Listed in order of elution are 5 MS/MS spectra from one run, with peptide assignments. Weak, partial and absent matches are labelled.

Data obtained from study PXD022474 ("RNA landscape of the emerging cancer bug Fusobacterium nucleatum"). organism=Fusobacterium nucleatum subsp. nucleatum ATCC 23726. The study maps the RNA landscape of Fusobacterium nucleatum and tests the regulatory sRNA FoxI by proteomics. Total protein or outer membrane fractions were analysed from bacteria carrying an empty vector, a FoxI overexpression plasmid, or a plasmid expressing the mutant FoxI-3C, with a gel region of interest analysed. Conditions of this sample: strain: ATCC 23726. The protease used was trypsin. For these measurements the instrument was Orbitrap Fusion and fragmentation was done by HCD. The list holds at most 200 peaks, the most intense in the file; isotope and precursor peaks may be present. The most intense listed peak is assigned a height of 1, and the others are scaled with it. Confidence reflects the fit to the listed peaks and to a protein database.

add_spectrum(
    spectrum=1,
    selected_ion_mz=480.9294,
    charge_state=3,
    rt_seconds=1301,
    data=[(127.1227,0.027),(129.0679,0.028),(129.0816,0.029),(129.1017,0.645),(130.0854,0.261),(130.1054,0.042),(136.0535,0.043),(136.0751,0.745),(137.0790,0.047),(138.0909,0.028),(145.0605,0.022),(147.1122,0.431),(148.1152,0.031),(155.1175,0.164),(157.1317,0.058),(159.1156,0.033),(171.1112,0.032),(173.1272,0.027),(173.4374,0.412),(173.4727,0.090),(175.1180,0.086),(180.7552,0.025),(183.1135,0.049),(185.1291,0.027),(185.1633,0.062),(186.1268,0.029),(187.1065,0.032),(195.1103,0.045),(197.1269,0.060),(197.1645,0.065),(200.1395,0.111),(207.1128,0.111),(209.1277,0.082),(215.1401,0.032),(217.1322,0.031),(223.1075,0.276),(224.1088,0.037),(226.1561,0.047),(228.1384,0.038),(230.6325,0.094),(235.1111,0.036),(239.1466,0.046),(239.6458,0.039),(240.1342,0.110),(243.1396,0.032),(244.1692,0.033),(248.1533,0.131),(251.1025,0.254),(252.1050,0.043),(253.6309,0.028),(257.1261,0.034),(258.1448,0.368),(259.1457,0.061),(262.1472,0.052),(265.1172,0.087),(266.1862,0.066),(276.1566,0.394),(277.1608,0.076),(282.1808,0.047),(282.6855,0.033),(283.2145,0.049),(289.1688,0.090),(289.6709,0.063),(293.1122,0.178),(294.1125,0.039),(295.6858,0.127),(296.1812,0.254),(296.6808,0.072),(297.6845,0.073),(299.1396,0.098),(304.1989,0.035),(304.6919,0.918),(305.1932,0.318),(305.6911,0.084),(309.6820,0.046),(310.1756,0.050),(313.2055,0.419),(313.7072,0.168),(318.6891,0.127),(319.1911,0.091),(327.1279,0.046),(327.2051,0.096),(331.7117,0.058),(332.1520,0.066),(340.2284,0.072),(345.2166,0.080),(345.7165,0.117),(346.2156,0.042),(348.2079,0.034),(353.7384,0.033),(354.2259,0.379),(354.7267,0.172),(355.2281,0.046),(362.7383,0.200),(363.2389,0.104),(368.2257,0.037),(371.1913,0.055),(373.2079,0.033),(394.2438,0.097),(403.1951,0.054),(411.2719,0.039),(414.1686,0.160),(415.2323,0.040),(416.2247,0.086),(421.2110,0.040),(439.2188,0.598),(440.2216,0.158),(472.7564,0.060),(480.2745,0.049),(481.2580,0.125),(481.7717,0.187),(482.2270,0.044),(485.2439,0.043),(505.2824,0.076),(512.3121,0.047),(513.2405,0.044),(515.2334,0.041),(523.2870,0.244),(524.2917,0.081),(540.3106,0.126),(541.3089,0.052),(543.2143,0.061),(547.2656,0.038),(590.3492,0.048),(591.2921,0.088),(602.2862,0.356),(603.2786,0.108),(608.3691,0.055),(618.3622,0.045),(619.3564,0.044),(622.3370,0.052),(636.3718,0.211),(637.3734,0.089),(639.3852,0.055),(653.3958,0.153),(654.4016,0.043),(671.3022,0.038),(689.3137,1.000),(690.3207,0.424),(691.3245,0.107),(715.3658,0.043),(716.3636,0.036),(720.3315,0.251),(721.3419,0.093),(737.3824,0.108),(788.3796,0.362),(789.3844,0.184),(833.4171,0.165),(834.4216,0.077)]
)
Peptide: [Delta:H(2)C(2)]-KKQELVSYYEK, probability 0.85; something else, probability 0.15
Mods: an acetaldehyde adduct on the N-terminus
Backbone bonds with an ion: 10 of 10
Protein's organism: Fusobacterium nucleatum
Annotated peaks: 127.1227 (a1) | 129.1017 (y1-H2O) | 130.0854 (y1-NH3) | 130.1054 (y1-H2O+i) | 136.0751 (Imm-Y) | 137.0790 (Imm-Y+i) | 147.1122 (y1) | 148.1152 (y1+i) | 155.1175 (b1) | 187.1065 (internal VS) | 223.1075 (internal SY-CO) | 224.1088 (internal SY-CO+i) | 251.1025 (internal SY) | 252.1050 (internal SY+i) | 258.1448 (y2-H2O) | 259.1457 (y2-H2O+i) | 262.1472 (b4-NH3²⁺) | 265.1172 (internal YE-CO) | 266.1862 (b2-NH3) | 276.1566 (y2) | 277.1608 (y2+i) | 283.2145 (b2) | 293.1122 (internal YE) | 294.1125 (internal YE+i) | 318.6891 (b5-NH3²⁺) | 319.1911 (b5-NH3²⁺+i) | 327.2051 (b5²⁺) | 368.2257 (b6-NH3²⁺) | 371.1913 (internal QEL) | 394.2438 (b3-NH3) | 411.2719 (b3) | 414.1686 (internal SYY) | 421.2110 (y3-H2O) | 439.2188 (y3) | 440.2216 (y3+i) | 523.2870 (b4-NH3) | 524.2917 (b4-NH3+i) | 540.3106 (b4) | 541.3089 (b4+i) | 602.2862 (y4) | 636.3718 (b5-NH3) | 637.3734 (b5-NH3+i) | 653.3958 (b5) | 654.4016 (b5+i) | 671.3022 (y5-H2O) | 689.3137 (y5) | 690.3207 (y5+i) | 691.3245 (y5+2i) | 788.3796 (y6) | 789.3844 (y6+i)

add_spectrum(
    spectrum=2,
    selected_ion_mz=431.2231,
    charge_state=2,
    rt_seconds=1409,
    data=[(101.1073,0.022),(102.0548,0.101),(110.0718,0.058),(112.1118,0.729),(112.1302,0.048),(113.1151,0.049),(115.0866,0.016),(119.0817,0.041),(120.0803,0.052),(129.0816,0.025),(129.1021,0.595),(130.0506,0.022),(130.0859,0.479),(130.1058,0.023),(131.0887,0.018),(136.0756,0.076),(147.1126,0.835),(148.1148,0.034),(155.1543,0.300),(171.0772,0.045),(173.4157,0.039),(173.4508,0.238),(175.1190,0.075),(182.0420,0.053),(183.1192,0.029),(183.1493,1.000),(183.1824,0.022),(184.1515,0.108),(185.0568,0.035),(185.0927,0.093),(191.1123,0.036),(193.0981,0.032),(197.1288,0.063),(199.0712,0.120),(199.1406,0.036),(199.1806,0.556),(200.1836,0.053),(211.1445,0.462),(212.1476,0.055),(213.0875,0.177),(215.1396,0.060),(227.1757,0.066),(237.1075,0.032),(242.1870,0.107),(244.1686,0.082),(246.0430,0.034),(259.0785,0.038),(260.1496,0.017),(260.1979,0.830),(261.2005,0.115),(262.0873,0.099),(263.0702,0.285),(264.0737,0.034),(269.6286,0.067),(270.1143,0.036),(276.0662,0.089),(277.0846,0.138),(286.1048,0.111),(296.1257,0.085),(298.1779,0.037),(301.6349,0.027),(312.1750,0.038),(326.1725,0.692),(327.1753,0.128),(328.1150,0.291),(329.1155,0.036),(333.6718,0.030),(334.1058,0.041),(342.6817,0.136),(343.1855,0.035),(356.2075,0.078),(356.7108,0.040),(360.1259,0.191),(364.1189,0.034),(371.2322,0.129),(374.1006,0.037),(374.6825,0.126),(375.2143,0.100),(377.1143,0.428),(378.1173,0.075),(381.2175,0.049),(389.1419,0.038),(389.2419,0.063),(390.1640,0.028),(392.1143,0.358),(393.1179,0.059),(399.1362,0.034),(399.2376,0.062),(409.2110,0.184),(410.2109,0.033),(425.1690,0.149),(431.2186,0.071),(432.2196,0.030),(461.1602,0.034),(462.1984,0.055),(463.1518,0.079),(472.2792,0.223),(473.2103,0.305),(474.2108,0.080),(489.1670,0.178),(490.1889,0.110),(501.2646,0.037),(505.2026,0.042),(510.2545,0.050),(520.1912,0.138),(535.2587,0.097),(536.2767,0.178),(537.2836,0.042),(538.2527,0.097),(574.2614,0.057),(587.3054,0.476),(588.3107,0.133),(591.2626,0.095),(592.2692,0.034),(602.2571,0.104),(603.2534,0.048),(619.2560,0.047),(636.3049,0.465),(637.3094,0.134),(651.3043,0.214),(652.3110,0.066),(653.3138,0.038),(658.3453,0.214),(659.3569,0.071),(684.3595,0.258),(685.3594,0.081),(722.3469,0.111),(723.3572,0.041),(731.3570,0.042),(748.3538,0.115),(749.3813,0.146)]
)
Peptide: [Delta:H(2)C(2)]-IADM[Oxidation]EIK, probability 0.90
Mods: an acetaldehyde adduct on the N-terminus and oxidation on M4
Backbone bonds with an ion: 6 of 6
Protein's organism: Fusobacterium nucleatum
Annotated peaks: 101.1073 (Imm-K) | 102.0548 (Imm-E) | 112.1118 (a1) | 113.1151 (a1+i) | 129.1021 (y1-H2O) | 130.0859 (y1-NH3) | 130.1058 (y1-H2O+i) | 131.0887 (y1-NH3+i) | 147.1126 (y1) | 148.1148 (y1+i) | 183.1493 (a2) | 184.1515 (a2+i) | 211.1445 (b2) | 212.1476 (b2+i) | 242.1870 (y2-H2O) | 260.1979 (y2) | 261.2005 (y2+i) | 298.1779 (a3) | 326.1725 (b3) | 327.1753 (b3+i) | 334.1058 (internal ADM[Oxidation]) | 371.2322 (y3-H2O) | 374.1006 (internal DM[Oxidation]E-H2O) | 389.2419 (y3) | 392.1143 (internal DM[Oxidation]E) | 393.1179 (internal DM[Oxidation]E+i) | 409.2110 (b4-CH4SO) | 410.2109 (b4-CH4SO+i) | 463.1518 (internal ADM[Oxidation]E) | 472.2792 (y4-CH4SO) | 473.2103 (b4) | 474.2108 (b4+i) | 536.2767 (y4) | 537.2836 (y4+i) | 538.2527 (b5-CH4SO) | 587.3054 (y5-CH4SO) | 588.3107 (y5-CH4SO+i) | 602.2571 (b5) | 651.3043 (y5) | 652.3110 (y5+i) | 653.3138 (y5+2i) | 658.3453 (y6-CH4SO) | 722.3469 (y6)

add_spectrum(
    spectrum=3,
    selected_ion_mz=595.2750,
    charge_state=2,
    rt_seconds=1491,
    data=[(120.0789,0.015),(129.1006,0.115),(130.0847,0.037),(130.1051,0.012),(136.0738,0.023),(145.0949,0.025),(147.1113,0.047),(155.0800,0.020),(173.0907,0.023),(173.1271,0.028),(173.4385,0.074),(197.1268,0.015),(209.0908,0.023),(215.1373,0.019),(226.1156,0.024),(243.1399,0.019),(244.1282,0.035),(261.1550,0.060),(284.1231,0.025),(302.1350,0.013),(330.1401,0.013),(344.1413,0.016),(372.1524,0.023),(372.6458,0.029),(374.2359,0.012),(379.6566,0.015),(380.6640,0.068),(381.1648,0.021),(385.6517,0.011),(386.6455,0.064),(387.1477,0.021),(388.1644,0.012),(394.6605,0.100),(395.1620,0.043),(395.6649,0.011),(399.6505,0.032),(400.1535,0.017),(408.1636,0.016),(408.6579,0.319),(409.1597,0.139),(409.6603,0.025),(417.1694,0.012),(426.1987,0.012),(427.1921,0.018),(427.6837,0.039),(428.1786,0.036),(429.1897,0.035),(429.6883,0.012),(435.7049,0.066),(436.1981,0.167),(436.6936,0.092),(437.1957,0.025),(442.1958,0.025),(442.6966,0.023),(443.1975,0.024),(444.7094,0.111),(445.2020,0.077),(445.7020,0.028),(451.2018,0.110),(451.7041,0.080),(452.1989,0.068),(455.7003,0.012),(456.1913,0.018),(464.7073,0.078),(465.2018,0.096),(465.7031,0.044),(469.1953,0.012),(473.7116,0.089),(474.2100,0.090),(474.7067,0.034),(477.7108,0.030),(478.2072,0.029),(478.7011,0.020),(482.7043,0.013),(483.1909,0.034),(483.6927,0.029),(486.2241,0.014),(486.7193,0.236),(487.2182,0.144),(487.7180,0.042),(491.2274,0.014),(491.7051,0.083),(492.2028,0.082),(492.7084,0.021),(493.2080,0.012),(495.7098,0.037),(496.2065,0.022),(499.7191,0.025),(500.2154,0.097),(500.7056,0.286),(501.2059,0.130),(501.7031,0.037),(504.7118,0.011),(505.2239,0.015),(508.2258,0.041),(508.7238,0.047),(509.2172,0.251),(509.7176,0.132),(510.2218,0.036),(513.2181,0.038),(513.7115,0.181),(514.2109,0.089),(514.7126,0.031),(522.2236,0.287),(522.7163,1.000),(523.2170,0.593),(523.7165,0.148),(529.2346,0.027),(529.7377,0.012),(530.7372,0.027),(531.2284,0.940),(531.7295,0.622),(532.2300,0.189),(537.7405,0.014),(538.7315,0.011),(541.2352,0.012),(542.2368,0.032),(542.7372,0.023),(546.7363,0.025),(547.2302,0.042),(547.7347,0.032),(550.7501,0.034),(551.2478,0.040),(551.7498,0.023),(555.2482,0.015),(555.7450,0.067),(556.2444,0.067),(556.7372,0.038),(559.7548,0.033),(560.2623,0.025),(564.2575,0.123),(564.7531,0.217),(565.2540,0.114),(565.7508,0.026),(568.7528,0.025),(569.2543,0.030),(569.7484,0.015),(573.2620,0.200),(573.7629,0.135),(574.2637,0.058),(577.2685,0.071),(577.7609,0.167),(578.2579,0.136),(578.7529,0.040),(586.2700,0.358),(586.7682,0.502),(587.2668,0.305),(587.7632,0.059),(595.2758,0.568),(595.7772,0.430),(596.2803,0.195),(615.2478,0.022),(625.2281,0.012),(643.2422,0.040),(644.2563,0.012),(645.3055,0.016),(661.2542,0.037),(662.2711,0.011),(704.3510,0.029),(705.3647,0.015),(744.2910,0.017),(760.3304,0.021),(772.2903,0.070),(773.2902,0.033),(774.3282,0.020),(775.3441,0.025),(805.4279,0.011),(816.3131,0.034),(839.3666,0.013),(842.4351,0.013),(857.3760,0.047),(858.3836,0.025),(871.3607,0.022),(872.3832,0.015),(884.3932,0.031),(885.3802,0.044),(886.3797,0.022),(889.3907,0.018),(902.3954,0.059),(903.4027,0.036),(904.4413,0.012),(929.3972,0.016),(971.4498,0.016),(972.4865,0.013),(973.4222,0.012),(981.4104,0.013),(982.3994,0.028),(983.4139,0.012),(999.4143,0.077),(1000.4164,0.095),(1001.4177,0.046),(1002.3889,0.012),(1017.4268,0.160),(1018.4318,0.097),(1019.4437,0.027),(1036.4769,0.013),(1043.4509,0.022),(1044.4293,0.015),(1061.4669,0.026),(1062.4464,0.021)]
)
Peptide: ATELAYEINK, carrying a calcium ion in place of two protons (+37.947 Da) at an undetermined site, probability 0.45; something else, probability 0.55
Annotated peaks: 129.1006 (y1-H2O) | 130.0847 (y1-NH3) | 130.1051 (y1-H2O+i) | 136.0738 (Imm-Y) | 145.0949 (a2) | 147.1113 (y1) | 155.0800 (b2-H2O) | 173.0907 (b2) | 244.1282 (y2-NH3) | 261.1550 (y2) | 284.1231 (b3-H2O) | 302.1350 (b3) | 344.1413 (y5-NH3²⁺) | 374.2359 (y3) | 379.6566 (y6-NH3²⁺) | 388.1644 (y6²⁺) | 435.7049 (y7-H2O²⁺) | 436.1981 (y7-NH3²⁺) | 444.7094 (y7²⁺) | 523.2170 (y4-H2O) | 541.2352 (y4) | 550.7501 (y9-H2O²⁺) | 551.2478 (y9-NH3²⁺) | 551.7498 (y9-NH3²⁺+i) | 559.7548 (y9²⁺) | 586.2700 (parent-H2O²⁺) | 586.7682 (parent-NH3²⁺) | 587.2668 (parent-NH3²⁺+i) | 587.7632 (parent-NH3²⁺+2i) | 595.2758 (parent²⁺) | 595.7772 (parent²⁺+i) | 596.2803 (parent²⁺+2i) | 775.3441 (y6) | 816.3131 (b7) | 929.3972 (b8) | 1000.4164 (y8-NH3) | 1001.4177 (y8-NH3+i) | 1043.4509 (b9)

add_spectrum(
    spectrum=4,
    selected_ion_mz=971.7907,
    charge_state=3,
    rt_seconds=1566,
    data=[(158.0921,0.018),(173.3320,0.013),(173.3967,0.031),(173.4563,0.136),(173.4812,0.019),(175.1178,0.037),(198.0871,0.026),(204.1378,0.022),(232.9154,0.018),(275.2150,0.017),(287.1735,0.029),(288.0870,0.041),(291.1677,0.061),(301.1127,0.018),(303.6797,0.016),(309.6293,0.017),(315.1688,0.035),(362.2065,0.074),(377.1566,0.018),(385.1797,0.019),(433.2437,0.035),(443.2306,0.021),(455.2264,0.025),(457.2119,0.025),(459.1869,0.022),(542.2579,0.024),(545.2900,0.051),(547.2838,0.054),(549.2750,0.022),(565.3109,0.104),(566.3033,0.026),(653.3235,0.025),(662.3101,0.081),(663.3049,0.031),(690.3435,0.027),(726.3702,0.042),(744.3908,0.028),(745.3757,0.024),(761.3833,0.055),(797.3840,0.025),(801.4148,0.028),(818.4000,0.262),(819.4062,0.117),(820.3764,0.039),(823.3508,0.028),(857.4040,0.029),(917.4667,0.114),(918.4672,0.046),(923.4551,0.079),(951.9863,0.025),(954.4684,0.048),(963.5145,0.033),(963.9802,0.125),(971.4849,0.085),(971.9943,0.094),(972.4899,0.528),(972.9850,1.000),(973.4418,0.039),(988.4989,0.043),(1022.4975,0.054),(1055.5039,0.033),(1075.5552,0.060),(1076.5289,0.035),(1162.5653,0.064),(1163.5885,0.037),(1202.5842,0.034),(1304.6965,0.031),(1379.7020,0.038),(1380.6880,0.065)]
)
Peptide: ASGVASSALGTGNEVNGDYSSAVGVDNAASGK selected as M+1, probability 0.98
Mods: none
Backbone bonds with an ion: 16 of 31
Protein's organism: Fusobacterium nucleatum
Annotated peaks: 198.0871 (b3-H2O) | 204.1378 (y2) | 287.1735 (a4) | 291.1677 (y3) | 315.1688 (b4) | 362.2065 (y4) | 433.2437 (y5) | 455.2264 (b6-H2O) | 542.2579 (b7-H2O) | 547.2838 (y6) | 662.3101 (y7) | 726.3702 (b9-H2O) | 744.3908 (b9) | 761.3833 (y8) | 801.4148 (b10) | 818.4000 (y9) | 819.4062 (y9+i) | 917.4667 (y10) | 918.4672 (y10+i) | 988.4989 (y11) | 1055.5039 (b13-H2O) | 1075.5552 (y12) | 1162.5653 (y13) | 1202.5842 (b14)

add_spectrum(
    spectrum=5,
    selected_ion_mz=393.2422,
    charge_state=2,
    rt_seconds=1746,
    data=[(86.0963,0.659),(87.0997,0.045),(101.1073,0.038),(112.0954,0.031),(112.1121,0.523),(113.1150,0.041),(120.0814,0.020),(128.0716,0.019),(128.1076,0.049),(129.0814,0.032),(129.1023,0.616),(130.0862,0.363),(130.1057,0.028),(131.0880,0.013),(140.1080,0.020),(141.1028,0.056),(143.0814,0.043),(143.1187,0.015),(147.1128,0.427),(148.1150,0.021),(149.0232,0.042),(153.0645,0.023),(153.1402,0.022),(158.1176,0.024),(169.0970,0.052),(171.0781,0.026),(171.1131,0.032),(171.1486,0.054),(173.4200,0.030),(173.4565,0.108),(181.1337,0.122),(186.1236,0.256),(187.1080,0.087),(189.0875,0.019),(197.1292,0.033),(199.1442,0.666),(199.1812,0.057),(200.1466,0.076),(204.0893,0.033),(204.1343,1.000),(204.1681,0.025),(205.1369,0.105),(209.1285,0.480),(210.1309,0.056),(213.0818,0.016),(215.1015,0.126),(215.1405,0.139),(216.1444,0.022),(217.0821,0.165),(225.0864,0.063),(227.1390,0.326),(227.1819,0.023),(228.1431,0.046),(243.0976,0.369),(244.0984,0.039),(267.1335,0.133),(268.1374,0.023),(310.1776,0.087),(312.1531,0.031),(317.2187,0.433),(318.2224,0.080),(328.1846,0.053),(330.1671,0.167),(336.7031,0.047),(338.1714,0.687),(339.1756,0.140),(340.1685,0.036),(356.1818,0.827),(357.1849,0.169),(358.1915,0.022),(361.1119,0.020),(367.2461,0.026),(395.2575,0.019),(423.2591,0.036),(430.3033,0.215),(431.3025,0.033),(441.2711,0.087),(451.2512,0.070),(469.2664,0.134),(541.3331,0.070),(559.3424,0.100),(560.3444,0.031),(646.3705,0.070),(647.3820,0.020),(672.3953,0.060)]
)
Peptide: [Delta:H(2)C(2)]-LSELLGK, probability 0.90
Mods: an acetaldehyde adduct on the N-terminus
Backbone bonds with an ion: 6 of 6
Protein's organism: Fusobacterium nucleatum
Annotated peaks: 86.0963 (Imm-L/I) | 87.0997 (Imm-L/I+i) | 101.1073 (Imm-K) | 112.1121 (a1) | 113.1150 (a1+i) | 129.1023 (y1-H2O) | 130.0862 (y1-NH3) | 130.1057 (y1-H2O+i) | 131.0880 (y1-NH3+i) | 140.1080 (b1) | 143.1187 (internal LG-CO) | 147.1128 (y1) | 148.1150 (y1+i) | 171.1131 (internal LG) | 186.1236 (y2-H2O) | 187.1080 (y2-NH3) | 189.0875 (internal SE-CO) | 199.1442 (a2) | 200.1466 (a2+i) | 204.1343 (y2) | 205.1369 (y2+i) | 209.1285 (b2-H2O) | 210.1309 (b2-H2O+i) | 217.0821 (internal SE) | 227.1390 (b2) | 228.1431 (b2+i) | 312.1531 (internal SEL-H2O) | 317.2187 (y3) | 318.2224 (y3+i) | 328.1846 (a3) | 330.1671 (internal SEL) | 338.1714 (b3-H2O) | 339.1756 (b3-H2O+i) | 356.1818 (b3) | 357.1849 (b3+i) | 358.1915 (b3+2i) | 430.3033 (y4) | 431.3025 (y4+i) | 441.2711 (a4) | 451.2512 (b4-H2O) | 469.2664 (b4) | 541.3331 (y5-H2O) | 559.3424 (y5) | 560.3444 (y5+i)